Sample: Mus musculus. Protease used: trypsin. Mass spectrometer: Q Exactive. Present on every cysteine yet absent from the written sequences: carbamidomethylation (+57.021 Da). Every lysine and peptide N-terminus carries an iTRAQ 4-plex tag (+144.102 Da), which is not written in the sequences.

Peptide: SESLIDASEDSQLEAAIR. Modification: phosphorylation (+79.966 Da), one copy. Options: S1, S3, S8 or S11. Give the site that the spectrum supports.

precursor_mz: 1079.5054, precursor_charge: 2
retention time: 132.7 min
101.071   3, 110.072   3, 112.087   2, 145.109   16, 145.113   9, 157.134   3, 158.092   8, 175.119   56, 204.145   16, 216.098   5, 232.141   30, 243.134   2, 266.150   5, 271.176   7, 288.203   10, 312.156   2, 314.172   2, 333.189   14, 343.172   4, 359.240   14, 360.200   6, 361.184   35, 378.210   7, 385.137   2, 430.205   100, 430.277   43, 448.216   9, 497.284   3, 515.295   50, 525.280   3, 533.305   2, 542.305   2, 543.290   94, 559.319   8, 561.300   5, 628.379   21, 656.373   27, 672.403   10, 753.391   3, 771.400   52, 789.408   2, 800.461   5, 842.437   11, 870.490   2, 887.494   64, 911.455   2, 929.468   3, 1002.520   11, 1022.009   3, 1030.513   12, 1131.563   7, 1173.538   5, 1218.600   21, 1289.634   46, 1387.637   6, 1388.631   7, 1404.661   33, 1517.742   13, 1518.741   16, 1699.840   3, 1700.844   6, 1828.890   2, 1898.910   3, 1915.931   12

Placement on S3 fits b1 at 232.141 and b2 at 361.184; placement on S1 does not. Ion evidence (y11 at 1218.600, y12 at 1289.634 and y13 at 1404.661) fits S3, not S8. The ion evidence from y8 at 887.494, y12 at 1289.634 and y13 at 1404.661 matches a modified S3 and not a modification on S11. The answer is S3, corresponding to SES(+79.97)LIDASEDSQLEAAIR.

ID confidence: 99%
Annotated peaks:
175.119 → y1 +R
288.203 → y2 +I
359.240 → y3 +A
430.277 → y4 +A
559.319 → y5 +E
672.403 → y6 +L
800.461 → y7 +Q
887.494 → y8 +S
1002.520 → y9 +D
1131.563 → y10 +E
1218.600 → y11 +S
1289.634 → y12 +A
1404.661 → y13 +D
1517.742 → y14 +I
232.141 → b1 +S
361.184 → b2 +E
158.092 → y1-NH3
271.176 → y2-NH3
1387.637 → y13-NH3
1699.840 → y16-H3PO4
1828.890 → y17-H3PO4
343.172 → b2-H2O
430.205 → b3-H3PO4
543.290 → b4-H3PO4
656.373 → b5-H3PO4
771.400 → b6-H3PO4
842.437 → b7-H3PO4
929.468 → b8-H3PO4
1173.538 → b10-H3PO4
1388.631 → b12-H3PO4
204.145 → a1
333.189 → a2
1030.513 → precursor-H3PO4²⁺
216.098 → internal SQ
243.134 → internal LE
314.172 → internal LEA
101.071 → Q immonium
112.087 → R-NH3 immonium
145.109 → intact tag
1518.741 → y14 13C